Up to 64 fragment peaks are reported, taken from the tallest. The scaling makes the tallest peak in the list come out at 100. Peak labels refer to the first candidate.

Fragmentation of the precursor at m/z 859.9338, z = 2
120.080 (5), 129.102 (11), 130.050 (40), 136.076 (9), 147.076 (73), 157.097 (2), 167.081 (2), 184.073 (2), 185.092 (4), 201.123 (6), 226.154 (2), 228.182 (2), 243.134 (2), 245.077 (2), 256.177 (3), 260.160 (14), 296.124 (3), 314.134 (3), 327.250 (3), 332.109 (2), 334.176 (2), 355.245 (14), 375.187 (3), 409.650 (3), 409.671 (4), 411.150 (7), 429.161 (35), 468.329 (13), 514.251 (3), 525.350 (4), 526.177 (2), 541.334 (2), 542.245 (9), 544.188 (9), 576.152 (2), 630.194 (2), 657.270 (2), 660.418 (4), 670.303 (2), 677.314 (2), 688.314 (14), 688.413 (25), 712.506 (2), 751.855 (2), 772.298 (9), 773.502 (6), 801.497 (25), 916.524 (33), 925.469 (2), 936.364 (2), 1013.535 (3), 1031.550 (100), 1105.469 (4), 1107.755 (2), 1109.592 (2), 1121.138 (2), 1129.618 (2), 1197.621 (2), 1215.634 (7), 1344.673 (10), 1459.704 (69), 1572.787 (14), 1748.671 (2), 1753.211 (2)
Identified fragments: 147.076 = y(1), 260.160 = y(2), 375.187 = y(3), 688.314 = y(6), 256.177 = b(2), 355.245 = b(3), 468.329 = b(4), 525.350 = b(5), 688.413 = b(6), 801.497 = b(7), 916.524 = b(8), 1031.550 = b(9), 1215.634 = b(11), 1344.673 = b(12), 1459.704 = b(13), 1572.787 = b(14), 130.050 = y(1)-NH3, 243.134 = y(2)-NH3, 670.303 = y(6)-H2O, 1013.535 = b(9)-H2O, 1197.621 = b(11)-H2O, 228.182 = a(2), 327.250 = a(3), 660.418 = a(6), 773.502 = a(7), 157.097 = internal-PS-CO, 167.081 = internal-PS-H2O, 185.092 = internal-PS, 245.077 = internal-ED, 296.124 = internal-PSE-H2O, 314.134 = internal-PSE, 332.109 = internal-SED, 334.176 = internal-LGY, 429.161 = internal-DPSE, 542.245 = internal-PSEDI, 136.076 = imm Y
Top hit: RVVLGYLDDPSEDIQ
Probability correct: 0.99
Not ruled out: nothing close
Elemental formula: C75H119N19O27 | Theoretical neutral mass: 1717.8523 Da | Precursor mass error: +0.4 ppm | From protein: Phospholipase D1 (PLD1, Q13393) | Location: 961-975 | Taxon: Homo sapiens | Precursor neutral mass: 1717.853 Da | Order taken from the database: R1-V2, P10-S11

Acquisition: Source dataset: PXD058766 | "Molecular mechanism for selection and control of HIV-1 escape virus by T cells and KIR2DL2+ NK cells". Organisms in this study: Homo sapiens and Human immunodeficiency virus 1. The sample: strain: CD4.221-C*12:02; material: B lymphoblastoid cells; treatment: HIV-1 NL4-3 PolV472A infection; genotype: virus Pol V472A mutant; time: 3 days post infection; extract: HLA class I peptides (W6/32 immunoprecipitation); fraction: odd fraction pool. Enzyme field: none; sample not digested. MS/MS acquired on Q Exactive HF.